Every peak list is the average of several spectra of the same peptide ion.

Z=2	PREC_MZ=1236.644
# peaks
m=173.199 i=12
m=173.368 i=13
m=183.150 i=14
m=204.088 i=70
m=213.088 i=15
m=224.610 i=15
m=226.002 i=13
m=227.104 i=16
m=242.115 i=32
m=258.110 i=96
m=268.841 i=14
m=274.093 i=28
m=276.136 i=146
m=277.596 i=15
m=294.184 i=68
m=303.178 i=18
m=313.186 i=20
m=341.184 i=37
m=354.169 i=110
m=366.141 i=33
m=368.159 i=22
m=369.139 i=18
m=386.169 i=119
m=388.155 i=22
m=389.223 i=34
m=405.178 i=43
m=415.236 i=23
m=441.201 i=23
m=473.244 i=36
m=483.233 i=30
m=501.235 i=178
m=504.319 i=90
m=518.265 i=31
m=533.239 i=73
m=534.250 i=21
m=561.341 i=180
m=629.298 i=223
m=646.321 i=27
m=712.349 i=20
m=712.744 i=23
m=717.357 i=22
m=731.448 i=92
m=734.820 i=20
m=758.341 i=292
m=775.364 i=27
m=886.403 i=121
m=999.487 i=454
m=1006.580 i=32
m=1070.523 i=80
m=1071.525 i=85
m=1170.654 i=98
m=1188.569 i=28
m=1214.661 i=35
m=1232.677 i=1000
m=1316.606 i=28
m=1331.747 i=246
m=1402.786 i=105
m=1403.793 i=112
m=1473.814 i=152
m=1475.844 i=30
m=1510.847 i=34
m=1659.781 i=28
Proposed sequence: Q[-17.0265]EIFQEQLAAVPEFQGLGPLFK, probability 99%
Formula: C117H174N26O33; Calculated monoisotopic mass: 2471.2737 Da; Cleavages seen: 14 of 21; Source protein: Coatomer subunit gamma-1 (Copg1, Q9QZE5); Protein positions: 610-631; Organism: Mus musculus; Order taken from the database: Q1-I3, P12-E13, F14-Q15, G16-L17, P19-L20, F21-K22
Labelled peaks:
y_11: 1232.68
b_8: 999.49
b_6: 758.34
y_12: 1331.75
b_5: 629.30
y_5: 561.34
b_4: 501.24
y_14: 1473.81
int(FQ): 276.14
b_7: 886.40
int(QEQ): 386.17
y_13 M+1: 1403.79
b_3: 354.17
y_13: 1402.79
int(QE): 258.11
y_7: 731.45
y_4: 504.32
b_9 M+1: 1071.53
b_9: 1070.52
int(FQEQ): 533.24
y_2: 294.18
int(FQE): 405.18
a_4: 473.24
y_11-18: 1214.66
int(IFQ): 389.22
y_9: 1006.58
int(EIFQ): 518.27
int(GPLF): 415.24
int(QEQ-18): 368.16
int(FQEQ) M+1: 534.25
int(QLA): 313.19
int(PE): 227.10
a_2: 213.09

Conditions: Derived from Mus musculus. Fragmentation was done with HCD.